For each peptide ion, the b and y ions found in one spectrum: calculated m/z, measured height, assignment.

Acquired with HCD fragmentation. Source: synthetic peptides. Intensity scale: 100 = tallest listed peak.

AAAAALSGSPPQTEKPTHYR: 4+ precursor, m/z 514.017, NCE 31
143.081	27	b2+
175.119	3	y1+
214.119	32	b3+
285.156	21	b4+
337.174	3	y5++
338.182	2	y2+
356.193	18	b5+
401.222	3	y6++
419.551	6	y10+++
451.902	79	y11+++
469.277	7	b6+
475.241	8	y3+
480.913	4	y12+++
516.267	5	y8++
528.930	1	y14+++
556.309	3	b7+
566.625	1	y15+++
576.289	2	y4+
580.296	6	y9++
613.330	2	b8+
628.823	46	y10++
673.342	12	y5+
677.349	100	y11++
700.362	2	b9+
720.865	11	y12++
749.376	23	y13++
792.892	39	y14++
801.437	3	y6+
849.434	4	y15++
858.439	1	b18++
884.952	1	y16++
930.479	1	y7+
1031.527	3	y8+
1159.585	1	y9+
1256.638	3	y10+

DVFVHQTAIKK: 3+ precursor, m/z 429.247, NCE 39
147.113	100	y1+
215.103	29	b2+
275.208	65	y2+
388.292	12	y3+
413.251	43	y7++
459.329	12	y4+
462.785	5	y8++
560.377	28	y5+
688.435	28	y6+
825.494	23	y7+

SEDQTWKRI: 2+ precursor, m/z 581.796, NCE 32
217.082	77	b2+
288.203	43	y2+
332.109	26	b3+
416.245	24	y6++
416.298	40	y3+
460.167	14	b4+
473.759	70	y7++
516.249	29	b8++
538.280	20	y8++
561.215	13	b5+
602.377	77	y4+
703.425	100	y5+
831.484	44	y6+
946.510	84	y7+

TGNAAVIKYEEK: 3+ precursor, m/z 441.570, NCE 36
147.113	34	y1+
159.076	34	b2+
273.119	11	b3+
276.155	41	y2+
344.156	8	b4+
348.682	4	y5++
405.198	21	y3+
415.194	6	b5+
454.758	8	y7++
490.277	10	y8++
525.795	7	y9++
568.261	100	y4+
696.356	78	y5+
809.440	75	y6+
908.509	36	y7+
979.546	22	y8+
1050.583	7	y9+

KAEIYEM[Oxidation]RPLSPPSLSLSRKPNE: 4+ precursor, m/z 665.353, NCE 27
148.060	100	y1+
200.139	27	b2+
329.182	16	b3+
359.156	30	y3+
365.696	7	y6++
422.238	9	y7++
442.266	13	b4+
465.754	30	y8++
487.251	11	y4+
522.296	21	y9++
605.329	9	b5+
614.338	12	y11++
624.326	20	b10++
642.347	38	y17+++
643.352	18	y5+
643.677	15	b17+++
662.865	75	y12++
667.842	50	b11++
706.381	15	y13++
730.384	52	y6+
734.372	24	b6+
739.716	45	y19+++
767.419	32	b20+++
777.411	34	y20+++
808.411	53	b14++
820.425	38	y21+++
843.468	30	y7+
844.104	51	y22+++
908.469	16	b16++
930.500	62	y8+
1227.669	15	y11+

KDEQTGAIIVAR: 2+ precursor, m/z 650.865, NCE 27
175.119	30	y1+
244.129	41	b2+
246.156	22	y2+
345.224	24	y3+
373.172	29	b3+
458.309	35	y4+
464.782	2	y9++
478.756	2	b9++
501.230	12	b4+
528.290	2	b10++
529.304	2	y10++
571.393	28	y5+
586.817	1	y11++
602.278	18	b5+
659.299	5	b6+
699.451	100	y7+
730.337	10	b7+
800.499	94	y8+
843.421	16	b8+
928.557	49	y9+
956.505	14	b9+
1055.573	8	b10+
1057.600	54	y10+
1126.610	7	b11+
1172.627	93	y11+

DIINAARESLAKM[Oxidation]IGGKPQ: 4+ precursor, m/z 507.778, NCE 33
147.076	9	y1+
229.118	36	b2+
244.129	42	y2+
300.179	1	y6++
342.202	5	b3+
372.224	1	y3+
373.697	10	y7++
429.246	5	y4+
437.744	13	y8++
456.245	1	b4+
473.263	5	y9++
477.598	1	y13+++
486.267	34	y5+
501.277	4	y14+++
524.956	10	y15+++
527.282	1	b5+
529.805	2	y10++
562.970	54	y16+++
573.321	3	y11++
595.661	5	b17+++
599.351	26	y6+
600.665	100	y17+++
746.387	13	y7+
751.411	1	y14++
786.930	3	y15++
843.951	3	y16++
874.482	2	y8+
941.514	5	b18++
945.519	1	y9+

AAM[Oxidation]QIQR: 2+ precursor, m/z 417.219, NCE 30
143.081	28	b2+
175.119	43	y1+
290.117	11	b3+
303.178	44	y2+
346.181	27	y5++
381.700	11	y6++
416.262	47	y3+
418.175	5	b4+
531.260	1	b5+
544.320	100	y4+
691.356	44	y5+
762.393	6	y6+

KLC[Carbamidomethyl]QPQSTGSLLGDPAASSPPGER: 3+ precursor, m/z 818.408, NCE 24
175.119	2	y1+
242.186	3	b2+
278.148	9	y5++
402.217	4	b3+
458.236	9	y4+
484.743	100	y10++
530.276	18	b4+
542.257	9	y11++
544.264	12	b10++
555.289	64	y5+
570.768	2	y12++
600.806	20	b11++
627.310	7	y13++
642.321	30	y6+
657.348	20	b12++
683.852	3	y14++
685.858	5	b13++
729.353	48	y7+
743.372	18	b14++
755.387	8	b6+
791.898	5	b15++
800.390	29	y8+
806.402	5	y17++
827.417	12	b16++
842.419	6	b7+
862.935	13	b17++
871.427	14	y9+
906.451	5	b18++
943.467	7	b8+
949.967	3	b19++
962.474	3	y20++
968.480	92	y10+
1000.488	3	b9+
1083.506	20	y11+
1087.520	14	b10+
1106.519	2	y22++
1140.528	52	y12+
1200.604	26	b11+
1253.612	13	y13+
1313.688	11	b12+
1370.710	7	b13+
1485.737	48	b14+

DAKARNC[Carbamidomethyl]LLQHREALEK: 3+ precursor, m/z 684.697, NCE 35
147.113	100	y1+
187.071	8	b2+
276.155	30	y2+
386.203	5	b4+
389.239	11	y3+
408.693	15	b7++
441.743	7	y7++
460.277	6	y4+
465.235	17	b8++
505.773	4	y8++
521.777	6	b9++
542.305	4	b5+
654.336	9	b11++
656.347	9	b6+
732.386	15	b12++
745.420	10	y6+
796.907	25	b13++
832.426	49	b14++
833.944	8	y13++
869.462	20	y14++
882.479	42	y7+
888.968	63	b15++
929.462	13	b8+
933.510	11	y15++
953.489	92	b16++
1010.538	21	y8+
1042.546	7	b9+
1123.622	11	y9+
1170.605	6	b10+

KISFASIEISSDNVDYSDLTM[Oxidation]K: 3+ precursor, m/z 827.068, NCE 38
147.113	39	y1+
242.186	15	b2+
294.148	74	y2+
312.157	23	y5++
329.218	12	b3+
395.196	71	y3+
438.745	5	b8++
476.287	12	b4+
508.280	31	y4+
547.324	26	b5+
623.307	20	y5+
634.356	42	b6+
710.339	41	y6+
747.440	55	b7+
873.402	28	y7+
876.483	100	b8+
988.429	51	y8+
989.567	19	b9+
1076.599	9	b10+
1087.498	11	y9+
1201.541	6	y10+
1278.658	10	b12+
1403.599	6	y12+